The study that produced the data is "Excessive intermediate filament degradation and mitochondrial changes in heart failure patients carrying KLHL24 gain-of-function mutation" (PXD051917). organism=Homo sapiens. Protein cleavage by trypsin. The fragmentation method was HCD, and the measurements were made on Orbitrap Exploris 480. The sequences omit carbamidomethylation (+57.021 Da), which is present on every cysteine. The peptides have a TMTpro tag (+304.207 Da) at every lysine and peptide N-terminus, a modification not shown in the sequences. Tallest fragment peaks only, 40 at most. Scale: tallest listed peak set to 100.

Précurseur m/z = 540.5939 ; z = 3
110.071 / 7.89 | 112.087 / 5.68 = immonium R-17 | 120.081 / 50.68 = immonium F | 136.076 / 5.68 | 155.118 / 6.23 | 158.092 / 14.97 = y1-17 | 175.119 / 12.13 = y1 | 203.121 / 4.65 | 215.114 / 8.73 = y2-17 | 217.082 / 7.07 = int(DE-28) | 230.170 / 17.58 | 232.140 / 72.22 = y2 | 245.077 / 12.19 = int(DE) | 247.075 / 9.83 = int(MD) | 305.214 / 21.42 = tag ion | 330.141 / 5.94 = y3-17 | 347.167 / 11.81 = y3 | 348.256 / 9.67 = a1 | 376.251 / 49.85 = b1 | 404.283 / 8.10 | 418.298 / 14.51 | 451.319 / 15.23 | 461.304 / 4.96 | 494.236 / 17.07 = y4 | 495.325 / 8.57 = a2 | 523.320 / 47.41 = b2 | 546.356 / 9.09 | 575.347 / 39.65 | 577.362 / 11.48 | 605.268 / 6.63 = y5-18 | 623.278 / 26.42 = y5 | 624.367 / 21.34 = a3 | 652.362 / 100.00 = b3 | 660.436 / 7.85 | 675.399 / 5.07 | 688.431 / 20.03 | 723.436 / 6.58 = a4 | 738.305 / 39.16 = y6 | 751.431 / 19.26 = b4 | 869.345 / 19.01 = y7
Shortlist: {"AFEVMDEFDGR": "99%"}
Mods: only the fixed ones; Calculated mass: 1618.7622 Da; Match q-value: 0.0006; Order taken from the database: none